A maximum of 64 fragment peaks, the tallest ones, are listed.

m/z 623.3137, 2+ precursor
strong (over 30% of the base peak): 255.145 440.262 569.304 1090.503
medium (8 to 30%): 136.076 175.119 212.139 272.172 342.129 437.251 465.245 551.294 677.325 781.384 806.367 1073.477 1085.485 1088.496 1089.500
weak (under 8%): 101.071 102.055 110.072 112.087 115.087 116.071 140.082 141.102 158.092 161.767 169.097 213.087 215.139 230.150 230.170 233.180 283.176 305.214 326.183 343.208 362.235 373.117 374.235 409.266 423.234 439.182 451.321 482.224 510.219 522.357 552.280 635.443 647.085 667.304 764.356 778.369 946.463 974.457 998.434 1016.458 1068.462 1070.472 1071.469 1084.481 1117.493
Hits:
1. (+304.21)-C(+57.02)PDEPAPR (confident)
Mods: a TMTpro tag on the N-terminus and carbamidomethylation on C1
Calculated mass: 1244.6144 Da
Share of listed intensity explained: 66%
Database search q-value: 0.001
Protein: CCN family member 2 (CCN2, P29279)
Precursor neutral mass: 1244.613 Da
Fragment ions: imm E (102.055) | imm R-NH3 (112.087) | PA-CO internal (141.102) | y1-NH3 (158.092) | PA internal (169.097) | y1 (175.119) | PD internal (213.087) | y2-NH3 (255.145) | y2 (272.172) | cleaved tag (305.214) | y3-NH3 (326.183) | PDE internal (342.129) | y3 (343.208) | y4-NH3 (423.234) | a1 (437.251) | PDEP internal (439.182) | y4 (440.262) | b1 (465.245) | PDEPA internal (510.219) | y5-H2O (551.294) | y5-NH3 (552.280) | y5 (569.304) | y6-NH3 (667.304) | b3 (677.325) | y7-NH3 (764.356) | a4 (778.369) | y7 (781.384) | b4 (806.367) | a6 (946.463) | b6 (974.457)

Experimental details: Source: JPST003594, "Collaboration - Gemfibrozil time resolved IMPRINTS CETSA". The specimen is from Homo sapiens. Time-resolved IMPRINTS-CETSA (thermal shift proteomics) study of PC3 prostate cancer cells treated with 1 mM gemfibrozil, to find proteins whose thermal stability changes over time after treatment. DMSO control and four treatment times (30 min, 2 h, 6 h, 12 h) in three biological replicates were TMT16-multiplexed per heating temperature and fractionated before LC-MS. Sample details: strain: PC3; fraction: 17. Digestion enzyme: trypsin. Precursors were fragmented using HCD; instrument: Q Exactive.